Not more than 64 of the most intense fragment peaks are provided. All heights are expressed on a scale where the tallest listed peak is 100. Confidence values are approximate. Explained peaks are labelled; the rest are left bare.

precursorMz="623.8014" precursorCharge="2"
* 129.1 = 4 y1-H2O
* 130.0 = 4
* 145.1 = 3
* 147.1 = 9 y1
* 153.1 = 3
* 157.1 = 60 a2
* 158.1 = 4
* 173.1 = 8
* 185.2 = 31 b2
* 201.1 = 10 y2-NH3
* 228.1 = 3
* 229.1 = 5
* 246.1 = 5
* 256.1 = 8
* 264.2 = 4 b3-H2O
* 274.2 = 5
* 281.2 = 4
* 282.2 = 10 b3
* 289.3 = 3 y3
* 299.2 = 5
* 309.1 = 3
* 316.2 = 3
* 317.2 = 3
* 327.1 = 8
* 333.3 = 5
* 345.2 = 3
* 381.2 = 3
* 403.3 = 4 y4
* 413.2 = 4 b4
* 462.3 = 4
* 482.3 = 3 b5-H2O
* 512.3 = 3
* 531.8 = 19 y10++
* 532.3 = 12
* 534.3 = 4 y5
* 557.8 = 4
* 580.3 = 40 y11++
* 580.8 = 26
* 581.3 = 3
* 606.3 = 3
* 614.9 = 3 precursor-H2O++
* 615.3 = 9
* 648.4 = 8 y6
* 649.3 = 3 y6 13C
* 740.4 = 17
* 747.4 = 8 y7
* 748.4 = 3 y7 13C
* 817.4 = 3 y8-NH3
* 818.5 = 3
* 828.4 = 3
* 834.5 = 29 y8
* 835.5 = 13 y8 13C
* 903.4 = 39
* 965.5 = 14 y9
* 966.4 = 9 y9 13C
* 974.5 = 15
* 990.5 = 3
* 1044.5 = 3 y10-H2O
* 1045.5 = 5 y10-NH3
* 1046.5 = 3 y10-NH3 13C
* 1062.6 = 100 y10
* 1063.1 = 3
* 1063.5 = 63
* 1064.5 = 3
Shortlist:
* SPPMSVNMNAAK (0.99)
Modifications: none
Molecular formula: C51H87N15O17S2
Calculated mass: 1245.5846 Da
Explained intensity: 58%
Residues whose order the peaks leave open: none

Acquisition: The sample is from Nitrosopumilus maritimus SCM1. Sample conditions: strain: SCM1; material: whole cells; medium: trace metal clean medium with 1 mM ammonia. The protease used was trypsin. The mass spectrometer was Orbitrap Fusion. Expect fragment mass errors of up to 0.5 m/z.